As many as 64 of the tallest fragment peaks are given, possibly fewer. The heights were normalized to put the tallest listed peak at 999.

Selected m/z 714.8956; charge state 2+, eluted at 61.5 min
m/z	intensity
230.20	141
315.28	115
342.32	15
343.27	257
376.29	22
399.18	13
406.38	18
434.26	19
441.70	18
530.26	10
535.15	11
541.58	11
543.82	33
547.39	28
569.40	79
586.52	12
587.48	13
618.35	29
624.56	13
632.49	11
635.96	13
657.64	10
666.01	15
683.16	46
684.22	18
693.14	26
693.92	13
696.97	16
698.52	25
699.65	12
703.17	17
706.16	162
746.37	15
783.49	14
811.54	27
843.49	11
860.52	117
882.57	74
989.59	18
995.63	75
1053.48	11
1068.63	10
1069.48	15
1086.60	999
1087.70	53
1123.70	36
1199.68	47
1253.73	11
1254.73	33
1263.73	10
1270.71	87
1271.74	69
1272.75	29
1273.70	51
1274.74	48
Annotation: 434.26: y3 +QMR, 547.39: y4 +I, 618.35: y5 +A, 860.52: y7 +NQ, 1086.60: y9 +PE, 543.82: y9^2+, 343.27: b1 +[TMT6plex]-L, 569.40: b3 +PE, 811.54: b5 +NQ, 882.57: b6 +A, 995.63: b7 +I, 1123.70: b8 +Q, 1254.73: b9 +M, 315.28: a1, 706.16: parent-H2O^2+, 1087.70: y9 isotope
Peptide: [TMT6plex]-LPENQAIQMR
Match confidence: 0.99
Chemical formula: C58[13C]4H106N17[15N]O18S | Bonds covered: 7 of 9 | From protein: Integrator complex subunit 4 (INTS4, Q96HW7) | Observed mass: 1427.777 Da

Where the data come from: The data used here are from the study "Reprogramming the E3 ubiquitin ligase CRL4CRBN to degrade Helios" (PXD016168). Taxonomy: Homo sapiens. The enzyme used for digestion was trypsin. Instrument: Orbitrap Fusion Lumos (fragmentation by CID). Expect fragment mass errors of up to 0.5 m/z.